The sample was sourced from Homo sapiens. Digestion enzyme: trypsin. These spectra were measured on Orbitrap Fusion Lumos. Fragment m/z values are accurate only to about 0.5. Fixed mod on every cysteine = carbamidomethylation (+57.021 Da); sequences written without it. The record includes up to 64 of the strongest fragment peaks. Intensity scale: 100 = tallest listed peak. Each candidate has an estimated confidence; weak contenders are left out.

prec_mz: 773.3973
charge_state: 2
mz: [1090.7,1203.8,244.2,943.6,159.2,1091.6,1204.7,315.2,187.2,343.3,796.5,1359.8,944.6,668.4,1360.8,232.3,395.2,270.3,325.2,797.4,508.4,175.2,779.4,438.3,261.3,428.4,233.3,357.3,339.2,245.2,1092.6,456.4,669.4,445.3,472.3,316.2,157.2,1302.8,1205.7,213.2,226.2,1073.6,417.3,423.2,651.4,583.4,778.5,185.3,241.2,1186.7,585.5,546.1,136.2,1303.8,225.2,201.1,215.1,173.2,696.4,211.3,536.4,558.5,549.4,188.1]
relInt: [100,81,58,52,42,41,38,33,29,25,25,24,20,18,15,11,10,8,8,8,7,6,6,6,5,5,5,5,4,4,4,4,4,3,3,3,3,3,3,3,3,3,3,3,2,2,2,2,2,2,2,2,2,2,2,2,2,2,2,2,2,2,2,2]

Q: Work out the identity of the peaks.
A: 175.2: y1 +R, 232.3: y2 +G, 395.2: y3 +Y, 508.4: y4 +L, 668.4: y5 +C, 796.5: y6 +Q, 943.6: y7 +F, 472.3: y7(2+), 1090.7: y8 +F, 546.1: y8(2+), 1203.8: y9 +I, 1302.8: y10 +V, 1359.8: y11 +G, 187.2: b2 +SV, 244.2: b3 +G, 343.3: b4 +V, 456.4: b5 +I, 157.2: y1-18, 651.4: y5-17, 778.5: y6-18, 779.4: y6-17, 1073.6: y8-17, 1186.7: y9-17, 226.2: b3-18, 325.2: b4-18, 438.3: b5-18, 585.5: b6-18, 159.2: a2, 315.2: a4, 428.4: a5, 136.2: Y immonium, 669.4: y5 13C, 797.4: y6 13C, 944.6: y7 13C, 1091.6: y8 13C, 1204.7: y9 13C, 1303.8: y10 13C, 1360.8: y11 13C

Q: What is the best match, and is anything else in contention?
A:
* SVGVIFFQCLYGR [99%]

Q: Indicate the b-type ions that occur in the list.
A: b2, b3, b4 and b5.

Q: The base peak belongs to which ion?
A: Peak at m/z 1090.7, assigned y8: the last 8 residues (FFQCLYGR), charge 1+.